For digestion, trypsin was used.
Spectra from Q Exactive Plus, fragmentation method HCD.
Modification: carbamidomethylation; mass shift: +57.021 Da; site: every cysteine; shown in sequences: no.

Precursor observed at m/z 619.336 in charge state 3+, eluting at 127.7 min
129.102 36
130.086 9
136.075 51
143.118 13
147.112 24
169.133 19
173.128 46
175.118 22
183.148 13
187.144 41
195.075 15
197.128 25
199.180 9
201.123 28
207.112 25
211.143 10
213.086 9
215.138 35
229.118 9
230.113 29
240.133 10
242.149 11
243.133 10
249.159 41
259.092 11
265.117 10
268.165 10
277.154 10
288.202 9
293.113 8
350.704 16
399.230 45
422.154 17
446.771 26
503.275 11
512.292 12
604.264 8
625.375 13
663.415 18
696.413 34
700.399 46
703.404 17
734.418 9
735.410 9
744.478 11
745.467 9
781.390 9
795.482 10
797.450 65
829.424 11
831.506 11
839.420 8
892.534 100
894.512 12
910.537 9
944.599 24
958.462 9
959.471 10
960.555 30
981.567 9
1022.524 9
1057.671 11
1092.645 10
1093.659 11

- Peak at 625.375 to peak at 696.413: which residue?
  Delta = 71.038; match: alanine (A) (residue mass 71.037).

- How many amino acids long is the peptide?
  16 residues long.

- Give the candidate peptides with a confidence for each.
  TQYEEISIPVALLSHR [99%]

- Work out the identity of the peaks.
  175.118,y1
512.292,y4
625.375,y5
696.413,y6
795.482,y7
892.534,y8
446.771,y8++
1092.645,y10
230.113,b2
213.086,b2-NH3
268.165,PVA internal
422.154,YEE internal
136.075,immonium Y

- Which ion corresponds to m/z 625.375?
  Ion: y5. m/z: 625.375. Corresponds to the last 5 residues (LLSHR), charge 1+.

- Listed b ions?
  b2.

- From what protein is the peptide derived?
  Signal peptide peptidase-like 2B (Sppl2b, Q3TD49), residues 125 to 140.

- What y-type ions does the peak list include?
  y1, y4, y5, y6, y7, y8 and y10.